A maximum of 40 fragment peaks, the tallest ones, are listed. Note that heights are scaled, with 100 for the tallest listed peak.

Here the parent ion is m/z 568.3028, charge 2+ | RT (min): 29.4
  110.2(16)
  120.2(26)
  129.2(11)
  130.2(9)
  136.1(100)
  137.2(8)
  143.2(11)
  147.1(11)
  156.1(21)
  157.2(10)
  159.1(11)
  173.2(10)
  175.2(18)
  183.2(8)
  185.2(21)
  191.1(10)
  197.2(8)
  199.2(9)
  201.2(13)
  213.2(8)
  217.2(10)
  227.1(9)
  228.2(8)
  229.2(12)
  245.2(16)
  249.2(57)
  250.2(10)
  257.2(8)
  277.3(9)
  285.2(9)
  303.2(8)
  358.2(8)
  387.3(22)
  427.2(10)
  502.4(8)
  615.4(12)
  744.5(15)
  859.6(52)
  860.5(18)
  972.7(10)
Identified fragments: 249.2 a2, 859.6 y7, 387.3 y3, 860.5 y7 isotope, 175.2 y1, 744.5 y6, 615.4 y5, 972.7 y8, 277.3 b2, 502.4 y4, 257.2 y2-NH3
Likeliest peptide: YIDEIDIVR - 99%
Modified residues: none; Molecular formula: C51H82N12O17; Theoretical neutral mass: 1134.5921 Da; Backbone bonds with an ion: 7 of 8; From protein: protein-glutamine gamma-glutamyltransferase (LOC409425, A0A7M7L9D1); Residues: 56-64; Precursor neutral mass: 1134.591 Da; Cleavage: one end was not made by the enzyme; Residues whose order the peaks leave open: I7-V8

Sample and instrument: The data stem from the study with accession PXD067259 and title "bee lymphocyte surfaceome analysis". Species sampled: Apis mellifera. Sample details: material: hemocytes; extract: cell-surface tryptic shaving peptides. Enzyme: trypsin. Spectra from Orbitrap Exploris 240, fragmentation method HCD. Fragment tolerance: 0.5 m/z.